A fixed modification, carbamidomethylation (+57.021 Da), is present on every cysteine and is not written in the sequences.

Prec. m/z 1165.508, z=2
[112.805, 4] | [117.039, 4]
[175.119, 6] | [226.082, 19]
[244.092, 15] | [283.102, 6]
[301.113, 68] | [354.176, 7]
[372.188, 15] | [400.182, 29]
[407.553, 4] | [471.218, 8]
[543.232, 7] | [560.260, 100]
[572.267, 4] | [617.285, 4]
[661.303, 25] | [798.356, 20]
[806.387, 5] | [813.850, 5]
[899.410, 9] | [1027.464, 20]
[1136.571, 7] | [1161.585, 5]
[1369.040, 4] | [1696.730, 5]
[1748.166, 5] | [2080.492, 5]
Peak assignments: y1 = 175.12, b2-18 = 226.08, b2 = 244.09, b3-18 = 283.10, b3 = 301.11, a4 = 372.19, b4 = 400.18, b5 = 471.22, y4-17 = 543.23, y4 = 560.26, b6 = 572.27, y5 = 661.30, y6 = 798.36, y14-18(2+) = 813.85, y7 = 899.41, y8 = 1027.46
Likeliest peptide: [Acetyl]-SNGVATNGTESQDQTHTPCQR [99%]
Modified residues: acetylation on the N-terminus; Calculated monoisotopic mass: 2328.9989 Da; Explained intensity: 86%; Source protein: Threonine synthase (NCU03425, Q1K5C3); Species: Neurospora crassa

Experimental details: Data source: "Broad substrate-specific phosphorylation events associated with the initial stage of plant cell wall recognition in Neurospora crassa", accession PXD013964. The sample is from Neurospora crassa. Recorded for this sample: strain: FGSC 2489; genotype: wild type; medium: Vogel's salts, pre-grown on 2% sucrose; treatment: glucomannodextrins; dose: 2 mM; time: 2 minute. Proteolysis: trypsin. Which instrument? Q Exactive.